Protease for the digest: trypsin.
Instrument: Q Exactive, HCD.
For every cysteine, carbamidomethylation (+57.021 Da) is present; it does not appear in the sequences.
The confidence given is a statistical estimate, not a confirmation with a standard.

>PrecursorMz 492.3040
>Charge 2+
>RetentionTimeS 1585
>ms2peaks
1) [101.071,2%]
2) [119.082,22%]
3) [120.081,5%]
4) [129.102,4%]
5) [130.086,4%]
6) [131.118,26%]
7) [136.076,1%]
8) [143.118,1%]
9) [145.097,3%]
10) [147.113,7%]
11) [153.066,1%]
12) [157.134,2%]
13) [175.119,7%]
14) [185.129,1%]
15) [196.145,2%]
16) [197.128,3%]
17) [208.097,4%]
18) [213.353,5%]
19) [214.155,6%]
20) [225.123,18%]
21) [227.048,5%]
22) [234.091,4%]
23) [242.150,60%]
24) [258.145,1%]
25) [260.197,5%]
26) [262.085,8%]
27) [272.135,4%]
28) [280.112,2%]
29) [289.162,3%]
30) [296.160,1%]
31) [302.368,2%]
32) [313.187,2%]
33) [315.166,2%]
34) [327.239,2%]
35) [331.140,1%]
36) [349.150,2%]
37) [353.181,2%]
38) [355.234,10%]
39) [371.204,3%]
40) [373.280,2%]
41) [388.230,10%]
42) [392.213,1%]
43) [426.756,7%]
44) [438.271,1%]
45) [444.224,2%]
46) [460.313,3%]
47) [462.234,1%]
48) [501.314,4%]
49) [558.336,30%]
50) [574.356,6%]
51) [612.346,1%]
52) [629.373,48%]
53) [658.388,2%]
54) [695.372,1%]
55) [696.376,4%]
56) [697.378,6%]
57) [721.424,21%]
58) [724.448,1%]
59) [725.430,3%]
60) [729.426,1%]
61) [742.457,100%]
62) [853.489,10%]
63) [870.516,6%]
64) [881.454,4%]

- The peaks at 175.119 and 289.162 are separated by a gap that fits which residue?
  The difference is 114.043, which corresponds to asparagine (N), residue mass 114.043.

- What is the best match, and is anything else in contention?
  1. IQLAGIVNR - confident, 99%

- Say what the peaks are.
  [(101.071, "immonium Q"), (157.134, "internal LA-CO"), (175.119, "y1"), (185.129, "internal LA"), (214.155, "a2"), (225.123, "b2-NH3"), (242.150, "b2"), (272.135, "y2-NH3"), (289.162, "y2"), (313.187, "internal QLA"), (327.239, "a3"), (355.234, "b3"), (371.204, "y3-NH3"), (388.230, "y3"), (501.314, "y4"), (558.336, "y5"), (612.346, "y6-NH3"), (629.373, "y6"), (725.430, "y7-NH3"), (742.457, "y7"), (853.489, "y8-NH3"), (870.516, "y8")]

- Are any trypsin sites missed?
  It has none.